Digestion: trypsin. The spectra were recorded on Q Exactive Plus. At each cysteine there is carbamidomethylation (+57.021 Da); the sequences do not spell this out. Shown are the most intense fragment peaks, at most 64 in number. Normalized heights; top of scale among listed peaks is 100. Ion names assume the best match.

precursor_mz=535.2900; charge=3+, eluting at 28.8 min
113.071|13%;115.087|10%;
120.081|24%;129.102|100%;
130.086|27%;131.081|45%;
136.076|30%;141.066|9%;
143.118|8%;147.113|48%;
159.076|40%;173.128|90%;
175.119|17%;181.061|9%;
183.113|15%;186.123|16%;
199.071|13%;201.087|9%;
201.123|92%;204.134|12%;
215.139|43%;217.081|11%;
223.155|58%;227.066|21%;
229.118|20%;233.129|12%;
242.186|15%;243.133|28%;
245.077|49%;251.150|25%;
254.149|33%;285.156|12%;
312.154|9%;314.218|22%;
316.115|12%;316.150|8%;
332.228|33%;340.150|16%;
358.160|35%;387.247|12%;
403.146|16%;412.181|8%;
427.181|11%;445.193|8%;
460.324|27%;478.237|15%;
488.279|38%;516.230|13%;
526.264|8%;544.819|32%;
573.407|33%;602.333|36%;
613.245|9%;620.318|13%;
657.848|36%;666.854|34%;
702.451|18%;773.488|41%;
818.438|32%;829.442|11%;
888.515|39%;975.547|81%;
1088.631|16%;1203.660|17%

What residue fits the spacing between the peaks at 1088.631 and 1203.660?
Observed difference: 115.029. Matching residue: aspartate (D). Residue mass: 115.027.

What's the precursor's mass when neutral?
1602.848 Da, obtained as 3 × (m/z − 1.00728).

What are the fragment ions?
{"y1-H2O+": 129.10, "y1-NH3+": 130.09, "a2+": 131.08, "b2-H2O+": 141.07, "y1+": 147.11, "b2+": 159.08, "internal SI-CO": 173.13, "internal SI-H2O": 183.11, "internal KG": 186.12, "internal AE": 201.09, "internal SI": 201.12, "internal IE-CO": 215.14, "internal ED-CO": 217.08, "internal ED-H2O": 227.07, "internal DL": 229.12, "internal LK": 242.19, "internal IE": 243.13, "internal ED": 245.08, "b3-H2O+": 254.15, "y3-H2O+": 314.22, "internal DAE": 316.12, "internal DLS": 316.15, "y3+": 332.23, "internal IED-H2O": 340.15, "internal IED": 358.16, "y7++": 387.25, "internal SDAE": 403.15, "internal SIED": 445.19, "y4+": 460.32, "y9++": 488.28, "b5+": 516.23, "y10++": 544.82, "y5+": 573.41, "y11++": 602.33, "y12-H2O++": 657.85, "y12++": 666.85, "y6+": 702.45, "y7+": 773.49, "y8+": 888.52, "y9+": 975.55, "y10+": 1088.63, "y11+": 1203.66}

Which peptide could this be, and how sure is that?
1. ASIEDLSDAELKGKK - 99%

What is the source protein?
Phosphoglycerate kinase (PGK1, Q9M7P7), residues 44 to 58.

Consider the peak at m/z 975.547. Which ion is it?
You are looking at y9+ at m/z 975.547, which corresponds to the last 9 residues (SDAELKGKK), charge 1+.

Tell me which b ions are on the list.
b2 and b5.